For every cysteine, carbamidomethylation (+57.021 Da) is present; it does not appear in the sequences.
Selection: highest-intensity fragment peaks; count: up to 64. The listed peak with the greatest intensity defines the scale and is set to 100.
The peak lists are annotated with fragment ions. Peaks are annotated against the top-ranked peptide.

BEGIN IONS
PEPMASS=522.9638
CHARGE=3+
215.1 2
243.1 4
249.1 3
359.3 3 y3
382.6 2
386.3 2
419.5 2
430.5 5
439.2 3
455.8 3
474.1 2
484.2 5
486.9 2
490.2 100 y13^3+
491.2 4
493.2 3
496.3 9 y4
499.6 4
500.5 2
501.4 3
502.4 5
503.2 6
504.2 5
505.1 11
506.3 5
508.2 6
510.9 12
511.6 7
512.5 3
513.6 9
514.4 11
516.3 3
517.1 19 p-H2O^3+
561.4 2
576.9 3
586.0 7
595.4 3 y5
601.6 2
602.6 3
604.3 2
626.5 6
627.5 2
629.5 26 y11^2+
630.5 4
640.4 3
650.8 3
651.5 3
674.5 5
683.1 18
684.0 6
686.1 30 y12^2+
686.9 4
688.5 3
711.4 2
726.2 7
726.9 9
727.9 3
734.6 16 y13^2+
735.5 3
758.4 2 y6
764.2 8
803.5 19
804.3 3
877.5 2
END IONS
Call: VPISNGLQYVHALR
Conf.: 0.99
Lower-ranked matches: -
Chemical formula: C71H115N21O19
Monoisotopic mass: 1565.8678 Da
Precursor mass error: +1.1 ppm
Intensity explained: 44%
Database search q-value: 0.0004
Observed mass: 1565.870 Da
Order not shown by the fragments: S4-Q8, A12-R14

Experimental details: The sample comes from Ceratopteris richardii. Recorded for this sample: run type: fraction series; material: frond extract; extract: native extract, size exclusion chromatography. Digestion of the proteins employed trypsin. Measured on Orbitrap Fusion. Fragment m/z values are accurate only to about 0.5.